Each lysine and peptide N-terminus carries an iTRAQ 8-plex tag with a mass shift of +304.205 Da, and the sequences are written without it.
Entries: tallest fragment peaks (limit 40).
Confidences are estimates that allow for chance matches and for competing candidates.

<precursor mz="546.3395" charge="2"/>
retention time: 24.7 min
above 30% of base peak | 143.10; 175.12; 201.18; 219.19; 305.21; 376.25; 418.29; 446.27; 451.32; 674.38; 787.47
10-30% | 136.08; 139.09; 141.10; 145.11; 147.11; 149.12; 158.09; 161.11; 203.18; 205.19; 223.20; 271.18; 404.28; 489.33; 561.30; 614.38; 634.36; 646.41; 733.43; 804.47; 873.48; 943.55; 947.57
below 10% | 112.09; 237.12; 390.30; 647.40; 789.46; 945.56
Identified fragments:
- 175.12: y_1
- 446.27: y_4
- 561.30: y_5
- 674.38: y_6
- 418.29: b_1
- 646.41: b_3
- 733.43: b_4
- 804.47: b_5
- 158.09: y_1-NH3
- 271.18: y_2-NH3
- 390.30: a_1
- 112.09: imm. R-NH3
- 305.21: whole tag
Proposed peptide: ILDSALR
Estimated probability: 99%
Elemental formula: C41[13C]7H86N13[15N]O14; Mass error: -0.8 ppm; Bonds covered: 6 of 6; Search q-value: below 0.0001; Source protein: Cytochrome c oxidase subunit 5A, mitochondrial (COX5A, A0A3Q1EJA0); Organism: Acanthochromis polyacanthus; Measured neutral mass: 1090.664 Da; Order not fixed by the main ion series: none

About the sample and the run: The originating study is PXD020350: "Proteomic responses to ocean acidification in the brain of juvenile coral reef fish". Taxonomy: Acanthochromis polyacanthus. Conditions of this sample: material: whole brain; time: juvenile, 5 weeks old; extract: protein, tryptic peptides, SCX fractionated; mixed channels: control and elevated CO2 (short-term, long-term, inter-generational) for sensitive and tolerant parental phenotypes. Protease for the digest: trypsin. MS instrument: Q Exactive HF.